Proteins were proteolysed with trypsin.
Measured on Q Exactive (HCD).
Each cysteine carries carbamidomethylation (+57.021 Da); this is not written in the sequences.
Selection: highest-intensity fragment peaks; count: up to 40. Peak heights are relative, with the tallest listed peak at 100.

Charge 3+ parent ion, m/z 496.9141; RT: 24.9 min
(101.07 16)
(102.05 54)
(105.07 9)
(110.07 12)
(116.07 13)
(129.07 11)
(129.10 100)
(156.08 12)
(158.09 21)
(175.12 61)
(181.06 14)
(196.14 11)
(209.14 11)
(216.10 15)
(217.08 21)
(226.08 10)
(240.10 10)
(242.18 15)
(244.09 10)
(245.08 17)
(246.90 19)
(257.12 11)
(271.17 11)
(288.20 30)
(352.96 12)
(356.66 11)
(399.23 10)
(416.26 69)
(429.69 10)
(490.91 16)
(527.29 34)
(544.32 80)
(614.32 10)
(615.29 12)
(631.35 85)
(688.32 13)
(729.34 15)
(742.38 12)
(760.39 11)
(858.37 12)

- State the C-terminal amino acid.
  That is arginine (R).

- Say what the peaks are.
  y(1): 175.12
y(2): 288.20
y(3): 416.26
y(4): 544.32
y(5): 631.35
y(6): 760.39
y(11)²⁺: 688.32
b(2): 242.18
b(5): 615.29
b(6): 729.34
b(7): 858.37
b(7)²⁺: 429.69
y(1)-NH3: 158.09
y(2)-NH3: 271.17
y(3)-NH3: 399.23
y(4)-NH3: 527.29
y(5)-NH3: 614.32
y(6)-H2O: 742.38
b(6)-NH3²⁺: 356.66
prec-H2O³⁺: 490.91
SQ internal: 216.10
ES internal: 217.08
EN-H2O internal: 226.08
EN internal: 244.09
DE internal: 245.08
QQ internal: 257.12
immonium Q: 101.07
immonium E: 102.05

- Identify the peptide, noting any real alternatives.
  LKDEENESQQIR [high, 99%]

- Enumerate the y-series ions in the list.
  y1, y2, y3, y4, y5, y6 and y11.

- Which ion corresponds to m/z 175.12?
  The peak at m/z 175.12 is y(1): the last residue (R), charge 1+.

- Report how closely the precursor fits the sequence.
  Calc. m/z 496.9145, error -0.8 ppm.